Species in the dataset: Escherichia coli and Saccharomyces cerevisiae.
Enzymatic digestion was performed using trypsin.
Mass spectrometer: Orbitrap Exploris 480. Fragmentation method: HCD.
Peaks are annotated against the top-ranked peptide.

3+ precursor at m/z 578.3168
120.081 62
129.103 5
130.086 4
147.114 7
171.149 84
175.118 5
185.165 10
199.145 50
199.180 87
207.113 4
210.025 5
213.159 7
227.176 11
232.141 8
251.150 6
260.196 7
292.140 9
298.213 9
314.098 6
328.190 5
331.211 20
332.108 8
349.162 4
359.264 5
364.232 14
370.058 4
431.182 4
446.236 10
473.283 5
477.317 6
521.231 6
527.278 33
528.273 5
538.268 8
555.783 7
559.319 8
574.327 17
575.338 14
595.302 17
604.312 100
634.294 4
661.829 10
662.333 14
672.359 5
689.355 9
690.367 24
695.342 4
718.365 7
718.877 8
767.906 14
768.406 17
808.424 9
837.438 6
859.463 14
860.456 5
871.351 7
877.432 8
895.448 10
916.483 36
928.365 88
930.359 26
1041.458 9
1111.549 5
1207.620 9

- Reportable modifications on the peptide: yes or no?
  Nope.

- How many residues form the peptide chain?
  18 residues long.

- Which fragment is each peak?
  a2 = 171.149 | y1 = 175.118 | internal VL-CO = 185.165 | b2 = 199.145 | internal VL = 213.159 | y2 = 232.141 | internal PGH = 292.140 | b3 = 298.213 | internal PGHG = 349.162 | y5 = 473.283 | y11^2 = 527.278 | y12^2 = 555.783 | y6 = 574.327 | y13-H2O^2 = 595.302 | y13^2 = 604.312 | y14^2 = 661.829 | y14^2 M+1 = 662.333 | y7 = 689.355 | y15^2 = 718.365 | y16^2 = 767.906 | y16^2 M+1 = 768.406 | y17-H2O^2 = 808.424 | y9 = 859.463 | y10 = 916.483 | y13 = 1207.620

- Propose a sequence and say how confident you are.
  * VVVLDPGHGGIDTGAIGR - very high
Probably mixed in: IIHLTDDSFDTDVLK (3+), giving y1 = 147.114 | b2 = 227.176 | y2 = 260.196 | y3 = 359.264 | b3 = 364.232 | b4 = 477.317 | y5 = 575.338 | y6 = 690.367 | y7 = 837.438 | b8 = 895.448